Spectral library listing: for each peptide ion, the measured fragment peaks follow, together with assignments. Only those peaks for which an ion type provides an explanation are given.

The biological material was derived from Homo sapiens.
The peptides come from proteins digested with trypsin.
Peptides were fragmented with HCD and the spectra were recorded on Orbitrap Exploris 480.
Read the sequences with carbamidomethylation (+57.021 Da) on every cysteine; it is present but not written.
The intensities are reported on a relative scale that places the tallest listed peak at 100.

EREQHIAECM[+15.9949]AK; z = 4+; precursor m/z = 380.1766
201.123 17 y(2)-NH3
218.150 58 y(2)
331.654 21 b(5)-H2O^2
340.660 82 b(5)^2
364.179 37 p-CH4SO^4
365.188 22 y(3)
397.201 57 b(6)^2
423.716 23 b(7)-H2O^2
432.721 91 b(7)^2
497.244 37 b(8)^2
543.259 43 b(4)
662.304 30 b(5)-H2O
680.311 100 b(5)
793.394 19 b(6)
Match probability: 99%